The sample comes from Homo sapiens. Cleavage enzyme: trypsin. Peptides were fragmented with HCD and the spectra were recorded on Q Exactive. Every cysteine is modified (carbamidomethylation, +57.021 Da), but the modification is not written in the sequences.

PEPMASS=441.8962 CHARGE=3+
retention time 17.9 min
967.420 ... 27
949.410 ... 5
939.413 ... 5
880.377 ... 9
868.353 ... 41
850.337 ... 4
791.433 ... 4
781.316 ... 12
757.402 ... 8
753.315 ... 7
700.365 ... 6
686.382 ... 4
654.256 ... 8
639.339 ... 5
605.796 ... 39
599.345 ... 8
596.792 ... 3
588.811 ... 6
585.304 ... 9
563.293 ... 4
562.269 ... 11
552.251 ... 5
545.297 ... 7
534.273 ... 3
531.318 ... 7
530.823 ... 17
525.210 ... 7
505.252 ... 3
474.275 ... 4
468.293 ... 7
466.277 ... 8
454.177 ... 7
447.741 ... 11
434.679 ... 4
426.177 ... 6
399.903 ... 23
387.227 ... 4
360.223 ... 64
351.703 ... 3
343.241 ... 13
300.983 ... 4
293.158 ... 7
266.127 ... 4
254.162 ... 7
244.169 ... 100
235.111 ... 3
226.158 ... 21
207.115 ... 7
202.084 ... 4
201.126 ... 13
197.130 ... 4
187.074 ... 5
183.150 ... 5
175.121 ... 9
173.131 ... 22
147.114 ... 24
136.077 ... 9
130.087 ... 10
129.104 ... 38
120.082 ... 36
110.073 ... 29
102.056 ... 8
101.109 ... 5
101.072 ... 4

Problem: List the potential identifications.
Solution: ISGGDHAEVDVPK [almost certain, 99%]

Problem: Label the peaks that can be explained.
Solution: y1 147.114, y2 244.169, y3 343.241, y6 686.382, y7 757.402, y8^2+ 447.741, y9^2+ 505.252, y11^2+ 562.269, y12^2+ 605.796, b2 201.126, y1-H2O 129.104, y1-NH3 130.087, y2-H2O 226.158, y12-H2O^2+ 596.792, a2 173.131, internal-SGG 202.084, K immonium 101.109, E immonium 102.056, H immonium 110.073

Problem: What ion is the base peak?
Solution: The ion y2 accounts for m/z 244.169: the last 2 residues (PK), charge 1+.

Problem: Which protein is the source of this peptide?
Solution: Tenascin (TNC, P24821), residues 930 to 942.

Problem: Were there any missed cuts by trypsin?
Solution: No missed sites.

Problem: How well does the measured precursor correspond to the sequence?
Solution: A theoretical m/z of 441.8895 puts the error at +15.2 ppm.